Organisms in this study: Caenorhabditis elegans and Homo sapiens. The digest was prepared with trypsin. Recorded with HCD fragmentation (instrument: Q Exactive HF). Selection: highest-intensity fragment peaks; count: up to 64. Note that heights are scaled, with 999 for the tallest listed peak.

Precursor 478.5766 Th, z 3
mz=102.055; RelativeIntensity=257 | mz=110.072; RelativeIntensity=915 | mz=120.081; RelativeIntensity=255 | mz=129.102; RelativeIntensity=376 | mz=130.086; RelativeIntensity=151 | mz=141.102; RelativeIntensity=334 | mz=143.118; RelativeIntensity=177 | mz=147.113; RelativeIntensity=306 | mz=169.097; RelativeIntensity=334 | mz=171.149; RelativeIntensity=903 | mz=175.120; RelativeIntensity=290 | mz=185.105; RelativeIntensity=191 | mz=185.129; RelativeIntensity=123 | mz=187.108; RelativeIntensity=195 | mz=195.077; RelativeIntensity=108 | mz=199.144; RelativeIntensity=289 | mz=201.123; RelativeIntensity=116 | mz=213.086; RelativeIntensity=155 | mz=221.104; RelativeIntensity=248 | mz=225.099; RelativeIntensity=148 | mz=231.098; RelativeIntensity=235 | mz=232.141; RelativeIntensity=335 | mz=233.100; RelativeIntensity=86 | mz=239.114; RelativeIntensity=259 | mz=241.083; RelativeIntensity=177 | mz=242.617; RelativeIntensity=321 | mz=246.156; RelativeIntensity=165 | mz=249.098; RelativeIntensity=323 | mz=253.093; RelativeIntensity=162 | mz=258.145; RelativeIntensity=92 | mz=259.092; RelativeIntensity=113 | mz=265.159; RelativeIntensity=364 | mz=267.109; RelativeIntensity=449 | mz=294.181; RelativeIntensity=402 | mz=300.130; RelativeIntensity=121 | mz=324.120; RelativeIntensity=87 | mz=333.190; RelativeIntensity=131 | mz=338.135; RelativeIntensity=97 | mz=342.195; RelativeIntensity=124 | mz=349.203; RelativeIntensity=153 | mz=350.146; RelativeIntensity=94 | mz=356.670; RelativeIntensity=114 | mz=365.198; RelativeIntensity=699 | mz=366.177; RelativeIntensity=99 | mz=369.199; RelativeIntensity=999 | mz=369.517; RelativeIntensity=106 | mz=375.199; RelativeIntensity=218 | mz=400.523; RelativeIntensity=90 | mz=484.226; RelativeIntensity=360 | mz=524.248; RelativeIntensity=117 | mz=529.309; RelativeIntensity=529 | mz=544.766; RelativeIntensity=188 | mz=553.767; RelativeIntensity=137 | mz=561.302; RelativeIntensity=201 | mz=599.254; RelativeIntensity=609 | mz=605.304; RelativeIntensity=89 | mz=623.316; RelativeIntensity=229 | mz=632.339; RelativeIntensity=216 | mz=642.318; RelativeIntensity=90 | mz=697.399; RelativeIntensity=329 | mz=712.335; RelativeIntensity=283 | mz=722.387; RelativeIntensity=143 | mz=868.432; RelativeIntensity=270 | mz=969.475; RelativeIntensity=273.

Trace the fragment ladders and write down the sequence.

Charge 3+ and m/z 478.5766 put the neutral mass of the precursor at 1432.708 Da.

y series, reading in from the C-terminus, initial value water plus a proton (19.018):
y1 175.120: +156.102 = R
y2 232.141: +57.021 = G
y3 369.199: +137.058 = H
y4 484.226: +115.027 = D
y5 599.254: +115.028 = D
y6 712.335: +113.081 = L/I
y(n) 868.432: +156.097 = a gap, perhaps R, or G + V
y(n) 969.475: +101.043 = T
From the last y ion up to MH+: 464.24 = a gap (residues unknown)

We read the b series from the N-terminus, starting from a proton (1.007):
b2 199.144: +198.137 = tentatively V + V
b(n) 623.316: +424.172 = a gap (residues unknown)
b(n) 722.387: +99.071 = V

Given the precursor mass, the b ion at 199.144 and the y ion at 969.475 break bonds that are 266.10 apart: a gap, perhaps E + H
Given the precursor mass, the b ion at 623.316 and the y ion at 868.432 break bonds that are 57.03 apart: G

From these steps alone: [gap 198.137][gap 266.10]TGVLDDHGR. Any L could be I.

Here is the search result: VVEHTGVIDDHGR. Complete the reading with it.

The gap of 198.137 is VV, calculated 198.137.
The gap of 266.10 is EH, calculated 266.102.
Calculated mass 1432.706 Da; observed 1432.708 Da.

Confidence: confident, 99%
Explained peaks: 175.120 y1+ | 232.141 y2+ | 369.199 y3+ | 185.105 y3++ | 484.226 y4+ | 242.617 y4++ | 599.254 y5+ | 300.130 y5++ | 712.335 y6+ | 356.670 y6++ | 868.432 y8+ | 969.475 y9+ | 553.767 y10++ | 369.517 y10+++ | 199.144 b2+ | 623.316 b6+ | 722.387 b7+ | 544.766 y10-H2O++ | 605.304 b6-H2O+ | 171.149 a2+ | 221.104 int HT-H2O | 225.099 int DH-CO | 239.114 int HT | 249.098 int EH-H2O | 253.093 int DH | 258.145 int TGV | 267.109 int EH | 366.177 int VEH | 102.055 imm(E) | 110.072 imm(H)